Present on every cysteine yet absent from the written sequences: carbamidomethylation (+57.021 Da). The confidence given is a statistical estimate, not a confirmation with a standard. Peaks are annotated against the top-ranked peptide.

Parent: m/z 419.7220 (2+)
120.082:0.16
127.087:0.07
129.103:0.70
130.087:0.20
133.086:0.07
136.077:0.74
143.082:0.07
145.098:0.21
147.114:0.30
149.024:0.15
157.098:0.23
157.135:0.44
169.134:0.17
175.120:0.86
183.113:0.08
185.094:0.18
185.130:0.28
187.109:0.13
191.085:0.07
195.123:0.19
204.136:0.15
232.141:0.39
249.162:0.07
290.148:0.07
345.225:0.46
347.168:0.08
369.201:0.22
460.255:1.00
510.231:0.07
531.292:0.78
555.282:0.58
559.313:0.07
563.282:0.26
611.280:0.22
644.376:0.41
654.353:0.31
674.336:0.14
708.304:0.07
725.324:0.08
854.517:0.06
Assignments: y1 +R 175.120 | y2 +G 232.141 | y3 +H 369.201 | y4 +W 555.282 | y5 +V 654.353 | b2 +SP 185.094 | a2 157.098
Sequence: SPVWHGR (fairly high, 95%)
PTMs: none | Formula: C38H55N13O9 | Precursor mass error: +5.8 ppm | Intensity explained: 26% | Bond coverage: 5 of 6 | Order taken from the database: S1-P2

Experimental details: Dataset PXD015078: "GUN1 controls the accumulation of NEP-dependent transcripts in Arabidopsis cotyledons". The analysed material came from Arabidopsis thaliana. Sample conditions: strain: Col-0; genotype: wild type; material: seedlings (cotyledons); treatment: lincomycin; time: 6 days after sowing; extract: soluble protein fraction. Protein digestion was performed with trypsin. The peptides were measured on Q Exactive.